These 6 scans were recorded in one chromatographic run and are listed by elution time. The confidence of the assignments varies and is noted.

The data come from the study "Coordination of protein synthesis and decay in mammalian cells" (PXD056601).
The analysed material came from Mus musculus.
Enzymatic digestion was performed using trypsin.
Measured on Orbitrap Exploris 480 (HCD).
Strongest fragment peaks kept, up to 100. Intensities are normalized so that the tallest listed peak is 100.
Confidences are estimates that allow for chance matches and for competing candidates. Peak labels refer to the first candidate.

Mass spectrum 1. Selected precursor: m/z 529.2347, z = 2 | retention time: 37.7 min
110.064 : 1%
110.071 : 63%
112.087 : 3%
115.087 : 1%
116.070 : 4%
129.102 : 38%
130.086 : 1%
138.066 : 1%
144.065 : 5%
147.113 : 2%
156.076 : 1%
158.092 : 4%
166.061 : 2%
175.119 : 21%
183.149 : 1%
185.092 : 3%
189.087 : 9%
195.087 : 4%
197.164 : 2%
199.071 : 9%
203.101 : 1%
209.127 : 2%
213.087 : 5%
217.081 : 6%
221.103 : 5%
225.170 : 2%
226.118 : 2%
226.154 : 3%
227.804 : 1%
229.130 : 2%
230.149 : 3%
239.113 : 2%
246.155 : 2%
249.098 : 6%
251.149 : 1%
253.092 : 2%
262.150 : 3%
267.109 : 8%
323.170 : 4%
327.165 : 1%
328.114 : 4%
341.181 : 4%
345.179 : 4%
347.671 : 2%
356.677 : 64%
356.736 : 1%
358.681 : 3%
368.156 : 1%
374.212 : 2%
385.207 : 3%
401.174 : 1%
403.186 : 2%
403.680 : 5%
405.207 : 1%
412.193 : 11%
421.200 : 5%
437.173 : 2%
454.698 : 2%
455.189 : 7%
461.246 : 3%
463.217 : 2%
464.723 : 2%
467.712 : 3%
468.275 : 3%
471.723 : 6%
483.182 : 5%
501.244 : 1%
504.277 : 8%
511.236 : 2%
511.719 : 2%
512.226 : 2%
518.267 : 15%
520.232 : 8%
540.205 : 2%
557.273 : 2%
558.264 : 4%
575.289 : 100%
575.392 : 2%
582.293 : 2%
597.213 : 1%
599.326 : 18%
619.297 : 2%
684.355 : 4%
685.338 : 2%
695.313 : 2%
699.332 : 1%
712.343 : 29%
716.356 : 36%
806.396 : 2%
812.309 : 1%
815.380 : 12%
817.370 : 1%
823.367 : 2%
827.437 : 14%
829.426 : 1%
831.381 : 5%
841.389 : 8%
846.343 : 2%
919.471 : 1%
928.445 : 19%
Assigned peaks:
y1: 175.119
y2: 246.155
y3: 374.212
y4: 461.246
y5: 518.267
y6: 575.289
y7: 712.343
y7(2+): 356.677
y8: 841.389
y8(2+): 421.200
y9(2+): 471.723
b2: 217.081
b4: 483.182
b5: 540.205
b8: 812.309
y1-NH3: 158.092
y2-NH3: 229.130
y5-NH3: 501.244
y6-H2O: 557.273
y6-NH3: 558.264
y7-H2O(2+): 347.671
y8-H2O(2+): 412.193
b2-H2O: 199.071
b3-H2O: 328.114
a2: 189.087
a4: 455.189
p-H2O(2+): 520.232
int. HG: 195.087
int. EH-CO: 239.113
int. EH-H2O: 249.098
int. EH: 267.109
int. TEH: 368.156
imm H: 110.071
imm R-NH3: 112.087
Candidate peptides:
1. DTEHGGSQAR, probability 0.99
Modified residues: none
Precursor error: -3.4 ppm
Cleavages seen: 9 of 9
Specificity: one end was not made by the enzyme

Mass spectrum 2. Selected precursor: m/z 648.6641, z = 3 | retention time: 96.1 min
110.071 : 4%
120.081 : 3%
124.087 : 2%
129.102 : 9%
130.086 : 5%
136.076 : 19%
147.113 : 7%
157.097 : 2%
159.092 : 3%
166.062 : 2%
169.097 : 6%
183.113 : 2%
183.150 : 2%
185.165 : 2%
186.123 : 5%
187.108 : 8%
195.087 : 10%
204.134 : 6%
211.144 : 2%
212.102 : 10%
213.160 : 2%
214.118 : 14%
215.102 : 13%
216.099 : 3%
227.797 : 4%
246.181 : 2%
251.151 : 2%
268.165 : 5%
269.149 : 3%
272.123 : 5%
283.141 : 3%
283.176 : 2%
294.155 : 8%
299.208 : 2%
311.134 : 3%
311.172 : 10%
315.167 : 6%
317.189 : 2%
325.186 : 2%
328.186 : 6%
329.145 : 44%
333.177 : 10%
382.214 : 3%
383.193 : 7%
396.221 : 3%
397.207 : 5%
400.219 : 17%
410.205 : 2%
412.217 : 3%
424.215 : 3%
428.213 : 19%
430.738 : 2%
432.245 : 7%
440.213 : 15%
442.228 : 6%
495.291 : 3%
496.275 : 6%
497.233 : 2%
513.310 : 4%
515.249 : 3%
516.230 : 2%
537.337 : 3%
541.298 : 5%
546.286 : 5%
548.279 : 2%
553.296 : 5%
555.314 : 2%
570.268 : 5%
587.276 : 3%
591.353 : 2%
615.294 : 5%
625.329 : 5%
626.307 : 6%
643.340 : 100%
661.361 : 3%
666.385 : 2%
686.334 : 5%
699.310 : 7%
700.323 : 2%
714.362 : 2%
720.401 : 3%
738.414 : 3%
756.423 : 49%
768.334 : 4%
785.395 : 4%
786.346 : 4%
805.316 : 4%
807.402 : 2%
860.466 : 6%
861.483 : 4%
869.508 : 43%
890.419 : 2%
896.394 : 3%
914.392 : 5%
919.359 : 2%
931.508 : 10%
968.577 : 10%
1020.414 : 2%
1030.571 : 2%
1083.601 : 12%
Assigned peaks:
y1: 147.113
y2: 246.181
y6: 720.401
y8: 860.466
y8(2+): 430.738
y9: 931.508
y10: 1030.571
b2: 195.087
b3: 294.155
b5: 570.268
b6: 699.310
b7: 786.346
b8: 914.392
y1-H2O: 129.102
y1-NH3: 130.086
b7-H2O: 768.334
b8-H2O: 896.394
b17-H2O(2+): 890.419
imm H: 110.071
imm F: 120.081
Candidate peptides:
1. GHVFEESQVAGT(-18.01)PMFVVK, probability 0.35
2. none of these, probability 0.65

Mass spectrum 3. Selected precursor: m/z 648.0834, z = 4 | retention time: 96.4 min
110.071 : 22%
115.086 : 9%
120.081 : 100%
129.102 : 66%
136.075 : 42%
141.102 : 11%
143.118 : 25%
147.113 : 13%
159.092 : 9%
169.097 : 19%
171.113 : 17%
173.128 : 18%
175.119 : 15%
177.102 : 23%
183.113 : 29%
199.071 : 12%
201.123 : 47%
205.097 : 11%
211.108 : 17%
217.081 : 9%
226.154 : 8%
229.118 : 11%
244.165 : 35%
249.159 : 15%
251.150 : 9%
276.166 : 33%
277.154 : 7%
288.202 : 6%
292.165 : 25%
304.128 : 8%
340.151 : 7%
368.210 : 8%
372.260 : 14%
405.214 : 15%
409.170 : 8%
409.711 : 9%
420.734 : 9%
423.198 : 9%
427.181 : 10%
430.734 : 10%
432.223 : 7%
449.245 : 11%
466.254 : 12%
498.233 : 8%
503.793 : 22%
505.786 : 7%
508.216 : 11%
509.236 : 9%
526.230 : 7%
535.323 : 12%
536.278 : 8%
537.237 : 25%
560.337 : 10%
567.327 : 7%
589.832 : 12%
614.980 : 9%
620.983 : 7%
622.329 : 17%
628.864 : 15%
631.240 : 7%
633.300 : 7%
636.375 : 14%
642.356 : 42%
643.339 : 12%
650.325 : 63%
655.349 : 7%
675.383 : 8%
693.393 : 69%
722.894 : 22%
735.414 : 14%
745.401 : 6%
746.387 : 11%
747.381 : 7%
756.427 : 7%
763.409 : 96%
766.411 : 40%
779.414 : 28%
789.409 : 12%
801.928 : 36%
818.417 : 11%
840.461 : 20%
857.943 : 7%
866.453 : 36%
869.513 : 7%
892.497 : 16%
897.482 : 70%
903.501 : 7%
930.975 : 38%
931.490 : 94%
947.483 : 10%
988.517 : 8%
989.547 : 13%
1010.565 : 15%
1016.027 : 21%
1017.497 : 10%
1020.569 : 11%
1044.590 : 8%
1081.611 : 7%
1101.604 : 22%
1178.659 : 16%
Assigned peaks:
y1: 175.119
y9(2+): 503.793
y10(2+): 560.337
y11(2+): 628.864
y13(2+): 722.894
y14(2+): 766.411
y15(2+): 801.928
y16(2+): 866.453
y17(2+): 930.975
y17(3+): 620.983
y19(2+): 1016.027
b2: 229.118
y8-NH3: 892.497
y9-NH3: 989.547
y16-NH3(2+): 857.943
b2-H2O: 211.108
b3-H2O: 340.151
b4-H2O: 427.181
a2: 201.123
imm H: 110.071
Candidate peptides:
1. EVESIGLEEASGMHLPERPIAAPR picked at isotope +1, probability 0.90
Modified residues: none
Cleavages seen: 11 of 23

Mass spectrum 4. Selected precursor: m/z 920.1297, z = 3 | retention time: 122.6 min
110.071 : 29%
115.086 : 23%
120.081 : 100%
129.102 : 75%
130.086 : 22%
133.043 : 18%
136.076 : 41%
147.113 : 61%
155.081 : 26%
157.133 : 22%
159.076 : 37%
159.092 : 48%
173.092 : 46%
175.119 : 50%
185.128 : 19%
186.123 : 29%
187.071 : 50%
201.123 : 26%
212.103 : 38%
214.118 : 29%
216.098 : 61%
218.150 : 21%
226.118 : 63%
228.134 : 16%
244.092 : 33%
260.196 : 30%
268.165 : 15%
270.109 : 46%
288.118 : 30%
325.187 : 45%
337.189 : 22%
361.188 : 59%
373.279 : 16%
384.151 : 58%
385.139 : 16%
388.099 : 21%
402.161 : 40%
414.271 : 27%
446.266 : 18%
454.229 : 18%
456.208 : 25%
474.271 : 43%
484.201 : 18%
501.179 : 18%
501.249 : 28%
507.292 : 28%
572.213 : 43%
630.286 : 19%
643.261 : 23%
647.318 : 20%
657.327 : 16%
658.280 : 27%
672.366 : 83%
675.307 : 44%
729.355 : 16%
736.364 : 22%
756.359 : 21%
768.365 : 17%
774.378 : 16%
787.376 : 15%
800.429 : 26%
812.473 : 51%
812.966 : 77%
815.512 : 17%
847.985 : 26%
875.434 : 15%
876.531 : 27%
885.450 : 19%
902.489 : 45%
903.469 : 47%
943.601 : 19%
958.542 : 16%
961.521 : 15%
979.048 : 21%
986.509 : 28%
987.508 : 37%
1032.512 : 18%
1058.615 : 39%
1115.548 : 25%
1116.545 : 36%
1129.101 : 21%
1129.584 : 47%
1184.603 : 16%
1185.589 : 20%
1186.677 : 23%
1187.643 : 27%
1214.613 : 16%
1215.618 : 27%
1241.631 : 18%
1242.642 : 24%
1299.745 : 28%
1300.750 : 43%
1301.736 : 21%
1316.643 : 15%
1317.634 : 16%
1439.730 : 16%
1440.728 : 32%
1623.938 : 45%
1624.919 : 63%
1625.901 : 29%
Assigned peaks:
y1: 147.113
y2: 260.196
y3: 373.279
y9: 1058.615
y10: 1187.643
y11: 1300.750
y14: 1624.919
y14(2+): 812.966
y18(2+): 979.048
y21(2+): 1129.584
b2: 187.071
b3: 288.118
b4: 402.161
y1-H2O: 129.102
y1-NH3: 130.086
b3-H2O: 270.109
b4-H2O: 384.151
b4-NH3: 385.139
b5-NH3: 484.201
a2: 159.076
int. EGG: 244.092
int. PNI: 325.187
imm F: 120.081
Candidate peptides:
1. DATNVGDEGGFAPNILEN(+0.98)KEALELLK, probability 0.65
2. DATNVGDEGGFAPN(+0.98)ILENKEALELLK, probability 0.10
3. none of these, probability 0.25
These differ only in where the modification sits.

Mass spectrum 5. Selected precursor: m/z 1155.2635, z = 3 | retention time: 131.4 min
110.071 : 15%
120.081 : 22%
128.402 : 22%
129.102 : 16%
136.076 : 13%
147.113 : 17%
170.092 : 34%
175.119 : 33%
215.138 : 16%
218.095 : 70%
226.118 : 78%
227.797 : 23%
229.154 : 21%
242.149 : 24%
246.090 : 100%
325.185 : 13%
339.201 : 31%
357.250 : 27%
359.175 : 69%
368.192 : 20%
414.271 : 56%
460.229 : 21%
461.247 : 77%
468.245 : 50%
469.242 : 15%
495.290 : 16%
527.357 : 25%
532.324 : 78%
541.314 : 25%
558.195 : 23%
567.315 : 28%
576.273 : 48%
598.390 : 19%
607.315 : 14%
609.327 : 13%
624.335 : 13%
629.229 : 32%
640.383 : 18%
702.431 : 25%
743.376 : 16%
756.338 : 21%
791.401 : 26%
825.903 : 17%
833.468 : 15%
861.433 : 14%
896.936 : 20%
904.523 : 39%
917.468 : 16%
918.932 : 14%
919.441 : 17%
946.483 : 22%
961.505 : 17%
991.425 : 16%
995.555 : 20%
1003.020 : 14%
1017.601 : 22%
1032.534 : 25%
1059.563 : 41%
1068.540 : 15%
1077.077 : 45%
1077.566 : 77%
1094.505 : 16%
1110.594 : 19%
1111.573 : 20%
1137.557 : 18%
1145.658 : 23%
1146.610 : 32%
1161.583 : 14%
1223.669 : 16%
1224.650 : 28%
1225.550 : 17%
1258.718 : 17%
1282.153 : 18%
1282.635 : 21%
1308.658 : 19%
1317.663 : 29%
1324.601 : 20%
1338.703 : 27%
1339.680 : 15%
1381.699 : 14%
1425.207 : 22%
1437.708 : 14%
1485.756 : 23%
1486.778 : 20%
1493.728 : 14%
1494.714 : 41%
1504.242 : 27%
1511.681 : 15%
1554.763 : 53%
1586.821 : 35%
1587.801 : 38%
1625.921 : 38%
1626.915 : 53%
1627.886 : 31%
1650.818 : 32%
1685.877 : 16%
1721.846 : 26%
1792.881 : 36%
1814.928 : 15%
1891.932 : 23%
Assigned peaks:
y1: 175.119
y4: 532.324
y6: 702.431
y7: 833.468
y8: 904.523
y9: 1017.601
y10: 1145.658
y11: 1258.718
y15: 1625.921
b2: 242.149
b5: 607.315
b9: 1094.505
b10: 1225.550
b11: 1324.601
b16(2+): 918.932
y21-NH3(2+): 1110.594
imm H: 110.071
imm F: 120.081
b16(2+)+i: 919.441
y15+i: 1626.915
Candidate peptides:
1. LQVEHPC(+57.02)TEMVADVNLPAAQLQIAMGIPLFR picked at isotope +2, probability 0.85
2. none of these, probability 0.15
Modified residues: carbamidomethylation on C7
Cleavages seen: 14 of 30

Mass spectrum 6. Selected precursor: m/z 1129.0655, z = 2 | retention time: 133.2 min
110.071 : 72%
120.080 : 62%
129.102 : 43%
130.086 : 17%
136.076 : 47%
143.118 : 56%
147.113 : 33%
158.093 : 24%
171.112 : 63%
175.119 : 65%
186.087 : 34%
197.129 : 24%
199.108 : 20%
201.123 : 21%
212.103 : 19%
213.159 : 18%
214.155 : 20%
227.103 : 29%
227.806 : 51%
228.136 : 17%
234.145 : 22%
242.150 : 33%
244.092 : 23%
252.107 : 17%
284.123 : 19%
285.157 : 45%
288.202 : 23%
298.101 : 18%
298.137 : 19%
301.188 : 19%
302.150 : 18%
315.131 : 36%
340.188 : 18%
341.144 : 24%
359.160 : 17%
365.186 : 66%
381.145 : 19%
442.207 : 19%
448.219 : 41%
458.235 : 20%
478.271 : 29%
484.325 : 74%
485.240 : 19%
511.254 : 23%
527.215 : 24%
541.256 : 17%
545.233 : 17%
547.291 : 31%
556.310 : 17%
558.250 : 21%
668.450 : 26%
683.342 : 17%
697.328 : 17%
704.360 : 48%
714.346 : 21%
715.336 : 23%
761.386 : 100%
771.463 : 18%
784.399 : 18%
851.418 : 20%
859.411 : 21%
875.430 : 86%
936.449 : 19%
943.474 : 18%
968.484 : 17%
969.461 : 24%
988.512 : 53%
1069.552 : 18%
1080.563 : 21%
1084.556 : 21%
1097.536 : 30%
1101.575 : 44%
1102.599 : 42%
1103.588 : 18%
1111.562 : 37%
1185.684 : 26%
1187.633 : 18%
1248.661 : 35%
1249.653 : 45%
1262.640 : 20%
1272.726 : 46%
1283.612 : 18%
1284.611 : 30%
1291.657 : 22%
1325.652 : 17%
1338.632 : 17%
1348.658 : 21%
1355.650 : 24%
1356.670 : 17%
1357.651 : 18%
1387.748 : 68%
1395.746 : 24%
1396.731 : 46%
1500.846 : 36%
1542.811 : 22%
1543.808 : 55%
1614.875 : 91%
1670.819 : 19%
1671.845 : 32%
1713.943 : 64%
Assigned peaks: none made
Candidate peptides: none found